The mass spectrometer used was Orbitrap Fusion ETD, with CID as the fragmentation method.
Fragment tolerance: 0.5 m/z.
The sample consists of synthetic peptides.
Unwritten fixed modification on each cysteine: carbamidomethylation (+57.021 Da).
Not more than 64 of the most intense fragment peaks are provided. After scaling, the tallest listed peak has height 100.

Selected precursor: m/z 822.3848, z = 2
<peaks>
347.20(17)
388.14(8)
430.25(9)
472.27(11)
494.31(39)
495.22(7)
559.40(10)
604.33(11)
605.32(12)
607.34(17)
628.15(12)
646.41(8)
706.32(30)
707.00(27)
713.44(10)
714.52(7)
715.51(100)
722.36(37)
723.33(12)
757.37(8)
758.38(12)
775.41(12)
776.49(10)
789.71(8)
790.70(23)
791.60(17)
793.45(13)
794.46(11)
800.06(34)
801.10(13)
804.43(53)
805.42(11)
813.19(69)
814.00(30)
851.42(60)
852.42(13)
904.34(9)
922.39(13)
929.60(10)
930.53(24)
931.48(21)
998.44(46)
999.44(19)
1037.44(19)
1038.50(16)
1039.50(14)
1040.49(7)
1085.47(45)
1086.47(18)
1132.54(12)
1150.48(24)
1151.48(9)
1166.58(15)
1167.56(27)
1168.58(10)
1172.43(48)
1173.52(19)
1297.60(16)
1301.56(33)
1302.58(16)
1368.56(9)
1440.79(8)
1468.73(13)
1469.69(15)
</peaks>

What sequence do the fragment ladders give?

At charge 2+, a precursor m/z of 822.3848 gives a neutral mass of 1642.755 Da.

y ions: C-terminus first, starting mass water plus a proton (19.018):
y? 347.20: +328.18 = a gap, left open
y? 494.31: +147.11 = possibly F, or M(+15.99)
y? 607.34: +113.03 = L/I
y? 722.36: +115.02 = D
y? 851.42: +129.06 = E
y? 998.44: +147.02 = F
y? 1085.47: +87.03 = S
y? 1172.43: +86.96 = S
y? 1301.56: +129.13 = E
Difference between MH+ and the last y ion: 342.20 = a gap, perhaps R + W

Reading the b ions from the N-terminus, with a proton (1.007) as the start:
b? 472.27: +471.26 = a gap, left open
b? 559.40: +87.13 = S
b? 646.41: +87.01 = S
b? 793.45: +147.04 = F
b? 922.39: +128.94 = E
b? 1037.44: +115.05 = D
b? 1150.48: +113.04 = L/I
b? 1297.60: +147.12 = possibly F, or M(+15.99)
b? 1368.56: +70.96 = A
b? 1469.69: +101.13 = T
Remainder from the last b ion to MH+ minus water: 156.06 = R

These steps get as far as <gap 342.20>ESSFEDL<gap 147.12>ATR, leaving the gaps open. Any L could be I.

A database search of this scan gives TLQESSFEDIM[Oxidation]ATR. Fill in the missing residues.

342.20: TLQ, 342.190 by calculation
147.12: M[Oxidation], 147.035 by calculation
Whole peptide: calculated 1642.751 Da, measured 1642.755.

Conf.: high, 99%
Labelled peaks: 347.20 is y3; 472.27 is b4; 494.31 is y4; 495.22 is y4 isotope; 559.40 is b5; 607.34 is y5; 646.41 is b6; 715.51 is y12++; 722.36 is y6; 723.33 is y6 isotope; 775.41 is b7-H2O; 793.45 is b7; 813.19 is p-H2O++; 851.42 is y7; 852.42 is y7 isotope; 904.34 is b8-H2O; 922.39 is b8; 998.44 is y8; 999.44 is y8 isotope; 1037.44 is b9; 1038.50 is b9 isotope; 1085.47 is y9; 1086.47 is y9 isotope; 1132.54 is b10-H2O; 1150.48 is b10; 1151.48 is b10 isotope; 1172.43 is y10; 1173.52 is y10 isotope; 1297.60 is b11; 1301.56 is y11; 1302.58 is y11 isotope; 1368.56 is b12; 1469.69 is b13